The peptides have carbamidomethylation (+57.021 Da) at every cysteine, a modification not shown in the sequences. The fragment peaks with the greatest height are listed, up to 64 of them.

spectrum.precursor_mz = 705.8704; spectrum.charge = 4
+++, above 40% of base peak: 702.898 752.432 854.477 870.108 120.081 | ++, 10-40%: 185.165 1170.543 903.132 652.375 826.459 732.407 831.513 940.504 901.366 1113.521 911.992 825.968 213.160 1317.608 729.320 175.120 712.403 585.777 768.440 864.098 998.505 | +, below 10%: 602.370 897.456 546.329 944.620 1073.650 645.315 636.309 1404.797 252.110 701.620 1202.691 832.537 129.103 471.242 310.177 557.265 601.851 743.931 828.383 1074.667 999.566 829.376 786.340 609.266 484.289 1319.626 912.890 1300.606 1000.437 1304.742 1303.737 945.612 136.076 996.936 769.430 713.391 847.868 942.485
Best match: IVDRIDNDGDGFVTTEELKTWIKR 0.99
Modified residues: none; Molecular formula: C124H198N34O41; Intensity explained: 68%; Bonds covered: 14 of 23; Source protein: Reticulocalbin-1 (RCN1, Q15293); Position in protein: 87-110; Species: Homo sapiens; Observed mass: 2819.452 Da
Peak labels: y1 +R (175.120) | y8 (1073.650) | y9 +E (1202.691) | y9^2+ (601.851) | y10 +T (1303.737) | y10^2+ (652.375) | y11 +T (1404.797) | y11^2+ (702.898) | y12^2+ +V (752.432) | y13^2+ +F (825.968) | y14^2+ +G (854.477) | y15^2+ +D (911.992) | y16^2+ +G (940.504) | y22^3+ (870.108) | y23^3+ +V (903.132) | b2 +IV (213.160) | b4 +DR (484.289) | b6 +ID (712.403) | b8^2+ +ND (471.242) | b10 +GD (1113.521) | b10^2+ (557.265) | b11 +G (1170.543) | b11^2+ (585.777) | b12 +F (1317.608) | b3-H2O (310.177) | a2 (185.165) | p-NH3^4+ (701.620) | immonium F (120.081) | y10 iso1 (1304.742)

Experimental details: The sample was taken from Homo sapiens. Cleavage enzyme: trypsin. Acquired with HCD fragmentation.